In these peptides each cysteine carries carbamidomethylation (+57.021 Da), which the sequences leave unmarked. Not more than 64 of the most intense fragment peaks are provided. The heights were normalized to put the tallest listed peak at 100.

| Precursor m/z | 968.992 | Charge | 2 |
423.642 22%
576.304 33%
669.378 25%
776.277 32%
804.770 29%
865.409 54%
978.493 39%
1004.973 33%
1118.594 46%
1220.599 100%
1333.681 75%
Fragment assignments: 865.409 y8; 978.493 y9; 1220.599 y11; 1333.681 y12
Sequence: TLM[Oxidation]ELLNQLDGFDNLGK
Conf.: fairly confident, 90%
Other candidates: -
Mods: oxidation on M3; Theoretical neutral mass: 1935.9612 Da; Explained intensity: 55%; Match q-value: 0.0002; Neutral mass: 1935.969 Da; Order not shown by the fragments: T1-L5, N7-Q8, D10-K17

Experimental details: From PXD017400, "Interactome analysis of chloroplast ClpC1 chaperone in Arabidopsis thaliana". Taxon: Arabidopsis thaliana. Conditions of this sample: material: rosette leaf, StrepTactin affinity eluate. The peptides result from digestion with trypsin. Instrument = Q Exactive.